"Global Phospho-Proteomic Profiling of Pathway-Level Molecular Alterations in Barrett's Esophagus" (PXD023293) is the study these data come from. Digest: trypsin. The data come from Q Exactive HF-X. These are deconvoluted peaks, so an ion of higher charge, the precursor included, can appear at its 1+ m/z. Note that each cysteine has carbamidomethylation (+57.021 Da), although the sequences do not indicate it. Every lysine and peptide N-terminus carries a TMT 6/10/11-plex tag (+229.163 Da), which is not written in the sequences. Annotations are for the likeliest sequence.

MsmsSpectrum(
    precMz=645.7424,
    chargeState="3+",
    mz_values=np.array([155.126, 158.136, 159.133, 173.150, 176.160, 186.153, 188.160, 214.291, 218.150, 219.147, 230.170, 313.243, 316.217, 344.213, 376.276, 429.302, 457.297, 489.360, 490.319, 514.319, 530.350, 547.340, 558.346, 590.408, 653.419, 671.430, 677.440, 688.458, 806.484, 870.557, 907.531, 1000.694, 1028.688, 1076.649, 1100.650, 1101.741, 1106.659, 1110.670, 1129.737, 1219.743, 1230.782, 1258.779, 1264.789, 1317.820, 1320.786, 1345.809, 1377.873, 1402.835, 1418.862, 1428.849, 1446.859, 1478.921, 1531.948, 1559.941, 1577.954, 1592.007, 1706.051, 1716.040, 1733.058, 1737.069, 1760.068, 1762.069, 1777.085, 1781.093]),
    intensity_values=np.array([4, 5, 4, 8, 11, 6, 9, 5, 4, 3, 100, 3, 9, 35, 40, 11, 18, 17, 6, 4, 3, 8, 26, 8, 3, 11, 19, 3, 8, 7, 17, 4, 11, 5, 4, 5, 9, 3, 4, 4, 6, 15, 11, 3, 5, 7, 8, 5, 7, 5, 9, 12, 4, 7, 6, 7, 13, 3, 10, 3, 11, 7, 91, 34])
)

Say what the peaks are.
376.276  y1+
489.360  y2+
590.408  y3+
677.440  y4+
806.484  y5+
907.531  y6+
1264.789  y7+
1377.873  y8+
1478.921  y9+
1592.007  y10+
344.213  b1+
457.297  b2+
558.346  b3+
671.430  b4+
1028.688  b5+
1129.737  b6+
1258.779  b7+
1345.809  b8+
1446.859  b9+
1559.941  b10+
653.419  b4-H2O+
1428.849  b9-H2O+
316.217  a1+
429.302  a2+
530.350  a3+
1000.694  a5+
1101.741  a6+
1230.782  a7+
1317.820  a8+
1418.862  a9+
1531.948  a10+
230.170  tag ion

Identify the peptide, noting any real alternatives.
NLTIKTESTLK [very strong, 99%]

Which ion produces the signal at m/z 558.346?
The identity of the m/z 558.346 peak is b3+: the first 3 residues (NLT), charge 1+.